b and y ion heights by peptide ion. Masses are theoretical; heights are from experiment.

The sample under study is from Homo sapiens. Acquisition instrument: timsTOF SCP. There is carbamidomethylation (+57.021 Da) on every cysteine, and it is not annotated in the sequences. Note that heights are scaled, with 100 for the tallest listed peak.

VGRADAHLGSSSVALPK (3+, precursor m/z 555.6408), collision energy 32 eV
654.836 -> 100 b_14++
482.752 -> 62 b_10++
439.236 -> 61 b_9++
354.183 -> 57 b_7++
244.166 -> 55 y_2
499.262 -> 49 b_5
619.318 -> 44 b_13++
527.355 -> 38 y_5
548.311 -> 38 y_11++
526.268 -> 36 b_11++
701.419 -> 36 y_7
707.358 -> 34 b_7
570.299 -> 33 b_6
428.287 -> 31 y_4
614.387 -> 30 y_6
384.235 -> 29 b_4
845.473 -> 28 y_9
569.784 -> 28 b_12++
711.378 -> 27 b_15++
820.442 -> 21 b_8
958.557 -> 15 y_10

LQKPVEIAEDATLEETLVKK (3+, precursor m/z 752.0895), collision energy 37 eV
480.292 -> 100 y_8++
1131.662 -> 95 y_10
359.229 -> 85 y_6++
597.822 -> 77 b_11++
440.269 -> 73 b_8++
562.303 -> 72 b_10++
1007.059 -> 72 y_18++
242.150 -> 70 b_2
530.816 -> 70 y_9++
943.012 -> 66 y_17++
1008.572 -> 66 b_9
808.493 -> 65 b_7
990.530 -> 64 b_18++
374.276 -> 64 y_3
844.951 -> 62 y_15++
623.848 -> 58 y_11++
688.369 -> 58 y_12++
348.208 -> 57 b_6++
1408.768 -> 54 b_13
695.409 -> 52 b_6
588.408 -> 52 y_5
959.577 -> 52 y_8
566.366 -> 51 b_5
648.346 -> 49 b_12++
487.360 -> 46 y_4
879.530 -> 42 b_8
370.245 -> 40 b_3
1295.684 -> 36 b_12
717.451 -> 32 y_6
846.493 -> 31 y_7
1194.636 -> 31 b_11
1375.731 -> 14 y_12

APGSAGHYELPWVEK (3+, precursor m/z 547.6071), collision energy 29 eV
600.806 -> 100 y_9++
658.356 -> 92 y_5
435.691 -> 76 b_9++
736.862 -> 68 y_13++
708.351 -> 57 y_12++
540.759 -> 54 b_11++
785.388 -> 51 y_14++
561.303 -> 47 y_4
900.483 -> 46 y_7
329.682 -> 44 y_5++
664.835 -> 43 y_11++
313.151 -> 41 b_4
532.277 -> 35 y_8++
276.155 -> 32 y_2
771.440 -> 27 y_6
578.268 -> 26 b_7
741.331 -> 22 b_8
375.224 -> 19 y_3
1063.546 -> 16 y_8

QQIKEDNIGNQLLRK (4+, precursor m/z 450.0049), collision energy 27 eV
416.298 -> 100 y_3
329.224 -> 70 y_5++
386.245 -> 66 y_6++
529.382 -> 60 y_4
513.764 -> 58 b_9++
414.756 -> 54 y_7++
471.298 -> 54 y_8++
570.786 -> 53 b_10++
828.505 -> 47 y_7
303.214 -> 42 y_2
1026.521 -> 42 b_9
265.195 -> 41 y_4++
257.124 -> 40 b_2
1055.632 -> 39 y_9
498.303 -> 31 b_4
714.402 -> 31 y_12++
657.441 -> 28 y_5
650.354 -> 27 y_11++
856.416 -> 17 b_7
771.484 -> 11 y_6
941.589 -> 10 y_8

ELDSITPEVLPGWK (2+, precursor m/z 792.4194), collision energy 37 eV
925.514 -> 100 y_8
1026.562 -> 70 y_9
487.266 -> 66 y_4
358.161 -> 59 b_3
390.214 -> 52 y_3
445.193 -> 46 b_4
659.325 -> 44 b_6
600.350 -> 44 y_5
756.377 -> 41 b_7
1097.573 -> 35 b_10
1226.678 -> 29 y_11
1139.646 -> 27 y_10
558.277 -> 20 b_5
828.461 -> 20 y_7
699.419 -> 20 y_6
1341.705 -> 20 y_12
1437.726 -> 5 b_13